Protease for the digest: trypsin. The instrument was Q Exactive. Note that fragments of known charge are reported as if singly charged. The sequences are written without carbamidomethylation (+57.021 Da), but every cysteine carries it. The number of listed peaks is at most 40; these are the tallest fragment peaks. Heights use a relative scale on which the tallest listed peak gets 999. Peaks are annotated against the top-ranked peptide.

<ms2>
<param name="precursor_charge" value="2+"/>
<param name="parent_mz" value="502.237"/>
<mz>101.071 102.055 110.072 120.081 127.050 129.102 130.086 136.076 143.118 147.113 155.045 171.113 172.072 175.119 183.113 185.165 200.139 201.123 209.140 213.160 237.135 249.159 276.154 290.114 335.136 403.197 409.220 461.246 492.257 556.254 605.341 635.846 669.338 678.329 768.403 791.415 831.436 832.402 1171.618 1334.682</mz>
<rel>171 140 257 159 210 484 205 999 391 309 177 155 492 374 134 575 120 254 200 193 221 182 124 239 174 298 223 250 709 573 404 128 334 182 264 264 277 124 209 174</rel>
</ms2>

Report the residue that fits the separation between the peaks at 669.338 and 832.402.
Subtraction gives 163.064, which matches the residue mass of tyrosine (Y) (163.063).

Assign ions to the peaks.
y1 at 175.119, y3 at 409.220, y4 at 556.254, y5 at 669.338, y6 at 832.402, b2 at 172.072, b3 at 335.136, y4-CH4SO at 492.257, y5-CH4SO at 605.341, y6-CH4SO at 768.403, b2-NH3 at 155.045, imm(Y) at 136.076

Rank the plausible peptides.
GNYIM[+15.9949]YAR - 0.99

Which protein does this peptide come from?
Disintegrin and metalloproteinase domain-containing protein 10b isoform X1 (adam10b, A0AC58IUQ3), residues 418 to 425; it is shared, with other genes numbering 1.